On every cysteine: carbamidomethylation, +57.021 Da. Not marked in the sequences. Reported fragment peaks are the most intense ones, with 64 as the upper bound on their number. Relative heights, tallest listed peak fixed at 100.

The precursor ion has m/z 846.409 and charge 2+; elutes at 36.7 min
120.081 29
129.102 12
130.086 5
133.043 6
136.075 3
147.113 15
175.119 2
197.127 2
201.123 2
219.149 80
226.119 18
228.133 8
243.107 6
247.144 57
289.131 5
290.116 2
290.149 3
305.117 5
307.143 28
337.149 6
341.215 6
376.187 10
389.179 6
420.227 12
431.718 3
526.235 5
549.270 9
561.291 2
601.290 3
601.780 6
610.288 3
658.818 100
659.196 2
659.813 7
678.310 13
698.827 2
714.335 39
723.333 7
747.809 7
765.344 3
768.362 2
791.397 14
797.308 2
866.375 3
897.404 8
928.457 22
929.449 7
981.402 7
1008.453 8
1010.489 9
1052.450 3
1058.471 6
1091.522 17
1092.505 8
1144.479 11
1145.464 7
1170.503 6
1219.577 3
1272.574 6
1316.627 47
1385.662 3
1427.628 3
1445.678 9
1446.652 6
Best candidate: FVEPQYHIEELCK
Match confidence: high, 99%
Modifications: only the fixed ones
Formula: C77H114N18O23S
Calculated mass: 1690.8025 Da
Intensity explained: 78%
Backbone bonds with an ion: 11 of 12
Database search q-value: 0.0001
Protein: Titin (PSYICH_LOCUS13344, A0A9P0D1M7)
Position in protein: 1122-1134
Protein's organism: Psylliodes chrysocephalus
Observed mass: 1690.803 Da
Residues the ladder does not order: F1-V2
Matched peaks:
y1: 147.11
y2: 307.14
y3: 420.23
y4: 549.27
y5: 678.31
y6: 791.40
y7: 928.46
y8: 1091.52
y9: 1219.58
y9 2+: 610.29
y10: 1316.63
y10 2+: 658.82
y11: 1445.68
y11 2+: 723.33
b2: 247.14
b3: 376.19
b5: 601.29
b10: 1272.57
b11: 1385.66
y1-H2O: 129.10
y1-NH3: 130.09
y2-H2O: 289.13
y2-NH3: 290.12
y9-NH3 2+: 601.78
y11-H2O 2+: 714.34
a2: 219.15
PQ internal: 226.12
PQY internal: 389.18
PQYHIE internal: 768.36
F immonium: 120.08
C(cam) immonium: 133.04
Y immonium: 136.08

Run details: Sample from Psylliodes chrysocephalus. Recorded for this sample: material: whole body, adult females (pool of 4). Digestion was done with trypsin. The instrument in this experiment was Q Exactive; ions were fragmented by HCD.